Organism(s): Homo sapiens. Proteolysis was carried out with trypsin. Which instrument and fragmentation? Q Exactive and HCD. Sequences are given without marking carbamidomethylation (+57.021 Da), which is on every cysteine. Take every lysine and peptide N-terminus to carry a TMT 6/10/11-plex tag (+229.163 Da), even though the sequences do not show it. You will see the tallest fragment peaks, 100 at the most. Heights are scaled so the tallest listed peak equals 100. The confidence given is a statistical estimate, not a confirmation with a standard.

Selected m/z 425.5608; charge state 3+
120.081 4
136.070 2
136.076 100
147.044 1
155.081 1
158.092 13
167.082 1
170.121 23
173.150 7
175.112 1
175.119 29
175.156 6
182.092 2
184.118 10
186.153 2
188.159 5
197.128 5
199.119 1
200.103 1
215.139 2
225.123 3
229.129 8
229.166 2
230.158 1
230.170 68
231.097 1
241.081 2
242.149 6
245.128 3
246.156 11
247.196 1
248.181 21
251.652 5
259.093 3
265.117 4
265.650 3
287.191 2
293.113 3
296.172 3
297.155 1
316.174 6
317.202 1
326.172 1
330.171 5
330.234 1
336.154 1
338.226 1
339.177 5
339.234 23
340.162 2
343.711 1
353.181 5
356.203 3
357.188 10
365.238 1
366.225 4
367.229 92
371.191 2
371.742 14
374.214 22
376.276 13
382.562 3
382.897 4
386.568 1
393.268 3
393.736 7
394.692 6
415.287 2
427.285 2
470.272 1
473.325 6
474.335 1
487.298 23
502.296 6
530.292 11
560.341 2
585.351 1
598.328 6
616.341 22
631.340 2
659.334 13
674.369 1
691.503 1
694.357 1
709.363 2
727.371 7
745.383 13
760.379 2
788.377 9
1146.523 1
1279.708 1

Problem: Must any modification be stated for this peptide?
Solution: The answer is no.

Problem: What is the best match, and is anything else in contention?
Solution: HYEELQAR, probability 0.99

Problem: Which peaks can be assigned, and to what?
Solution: 175.12 = y1 | 246.16 = y2 | 374.21 = y3 | 487.30 = y4 | 616.34 = y5 | 745.38 = y6 | 367.23 = b1 | 184.12 = b1(2+) | 530.29 = b2 | 265.65 = b2(2+) | 659.33 = b3 | 330.17 = b3(2+) | 788.38 = b4 | 394.69 = b4(2+) | 158.09 = y1-17 | 229.13 = y2-17 | 356.20 = y3-18 | 357.19 = y3-17 | 470.27 = y4-17 | 598.33 = y5-18 | 727.37 = y6-18 | 339.23 = a1 | 502.30 = a2 | 631.34 = a3 | 760.38 = a4 | 200.10 = int(QA) | 231.10 = int(EE-28) | 241.08 = int(EE-18) | 242.15 = int(LQ) | 259.09 = int(EE) | 265.12 = int(YE-28) | 293.11 = int(YE) | 353.18 = int(ELQ-18) | 371.19 = int(ELQ) | 136.08 = Y immonium | 230.17 = tag ion